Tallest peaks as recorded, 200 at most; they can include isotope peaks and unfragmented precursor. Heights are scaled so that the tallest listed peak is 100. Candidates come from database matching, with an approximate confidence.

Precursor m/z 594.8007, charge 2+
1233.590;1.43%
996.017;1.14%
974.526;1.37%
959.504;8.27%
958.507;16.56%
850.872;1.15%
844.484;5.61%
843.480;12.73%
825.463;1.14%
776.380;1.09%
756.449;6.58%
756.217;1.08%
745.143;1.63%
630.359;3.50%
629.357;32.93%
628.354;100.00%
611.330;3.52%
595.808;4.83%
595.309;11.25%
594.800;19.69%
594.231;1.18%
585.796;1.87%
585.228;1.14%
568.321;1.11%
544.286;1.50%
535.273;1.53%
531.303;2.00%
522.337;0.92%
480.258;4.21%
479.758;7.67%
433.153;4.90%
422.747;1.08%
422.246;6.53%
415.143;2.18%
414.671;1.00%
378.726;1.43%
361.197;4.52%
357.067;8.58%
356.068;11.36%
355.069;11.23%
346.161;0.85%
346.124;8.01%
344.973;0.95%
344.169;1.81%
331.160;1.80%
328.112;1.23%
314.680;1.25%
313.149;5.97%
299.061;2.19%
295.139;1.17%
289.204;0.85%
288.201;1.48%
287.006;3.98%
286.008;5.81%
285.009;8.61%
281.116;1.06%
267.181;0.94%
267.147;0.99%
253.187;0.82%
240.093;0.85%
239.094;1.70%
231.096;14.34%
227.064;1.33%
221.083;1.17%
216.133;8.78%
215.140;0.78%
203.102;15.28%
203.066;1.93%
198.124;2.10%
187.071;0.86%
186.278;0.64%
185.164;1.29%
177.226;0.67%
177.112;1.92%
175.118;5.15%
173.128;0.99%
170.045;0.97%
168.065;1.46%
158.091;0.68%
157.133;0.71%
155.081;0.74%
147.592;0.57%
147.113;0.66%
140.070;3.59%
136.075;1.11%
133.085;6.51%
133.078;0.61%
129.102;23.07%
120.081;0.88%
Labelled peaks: 175.12 (y1), 361.20 (y2), 531.30 (y4), 628.35 (y5), 314.68 (y5 2+), 756.45 (y6), 378.73 (y6 2+), 843.48 (y7), 422.25 (y7 2+), 958.51 (y8), 479.76 (y8 2+), 231.10 (b2), 346.12 (b3), 433.15 (b4), 158.09 (y1-NH3), 344.17 (y2-NH3), 611.33 (y5-NH3), 825.46 (y7-H2O), 535.27 (y9-H2O 2+), 328.11 (b3-H2O), 415.14 (b4-H2O), 203.10 (a2), 585.80 (precursor-H2O 2+), 594.80 (precursor 2+), 155.08 (internal PG), 198.12 (internal SK-H2O), 203.07 (internal DS), 216.13 (internal SK), 313.15 (internal DSK-H2O), 331.16 (internal DSK), 422.75 (y7 2+ 13C), 480.26 (y8 2+ 13C), 629.36 (y5 13C), 630.36 (y5 13C2), 844.48 (y7 13C), 959.50 (y8 13C)
Candidate: TEDSKPGIWR - near certain
Measured neutral mass: 1187.587 Da; Residues whose order the peaks leave open: T1-E2, G7-I8

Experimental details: Material from Homo sapiens was analysed. Fragmented by HCD.